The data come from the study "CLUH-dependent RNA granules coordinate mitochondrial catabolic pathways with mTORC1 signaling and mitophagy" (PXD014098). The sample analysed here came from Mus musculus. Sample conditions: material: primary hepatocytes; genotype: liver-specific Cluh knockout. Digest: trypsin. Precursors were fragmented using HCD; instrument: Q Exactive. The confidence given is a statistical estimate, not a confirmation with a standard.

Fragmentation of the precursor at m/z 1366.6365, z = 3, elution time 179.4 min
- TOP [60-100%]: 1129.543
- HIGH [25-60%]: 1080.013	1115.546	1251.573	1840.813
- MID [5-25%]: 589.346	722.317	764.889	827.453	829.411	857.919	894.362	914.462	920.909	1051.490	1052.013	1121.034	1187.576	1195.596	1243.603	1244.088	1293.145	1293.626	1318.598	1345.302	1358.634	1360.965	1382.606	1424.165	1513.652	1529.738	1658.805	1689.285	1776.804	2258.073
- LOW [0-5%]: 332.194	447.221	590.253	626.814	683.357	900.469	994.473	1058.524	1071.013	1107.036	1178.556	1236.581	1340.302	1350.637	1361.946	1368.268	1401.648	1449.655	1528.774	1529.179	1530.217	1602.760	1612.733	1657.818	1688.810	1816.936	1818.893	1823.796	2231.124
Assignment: TRAFITHSGSHGIYEGIC(+57.02)NGVPMVMMPLFGDQM(+15.99)DNAK (confidence 0.99)
Calculated mass: 4096.8726 Da | Matched intensity: 80% | Cleavages seen: 22 of 36 | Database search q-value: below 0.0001 | Neutral mass: 4096.888 Da
What each peak is: 332.19 y3, 447.22 y4, 722.32 y6, 894.36 y8, 1251.57 y11, 1382.61 y12, 1513.65 y13, 1612.73 y14, 1840.81 y16, 920.91 y16^2+, 589.35 b5, 827.45 b7, 1058.52 b10, 1195.60 b11, 626.81 b12^2+, 683.36 b13^2+, 1528.77 b14, 764.89 b14^2+, 1657.82 b15, 829.41 b15^2+, 857.92 b16^2+, 914.46 b17^2+, 994.47 b18^2+, 1051.49 b19^2+, 1080.01 b20^2+, 2258.07 b21, 1129.54 b21^2+, 1243.60 b23^2+, 1293.15 b24^2+, 1358.63 b25^2+, 1424.17 b26^2+, 1602.76 b29^2+, 1688.81 b31^2+, 1187.58 y11-CH4SO, 1449.66 y13-CH4SO, 1776.80 y16-CH4SO, 1823.80 y16-NH3, 1178.56 b11-NH3, 1071.01 b20-H2O^2+, 1121.03 b21-NH3^2+, 1345.30 precursor-CH4SO^3+, 1360.97 precursor-NH3^3+, 590.25 PMVMM internal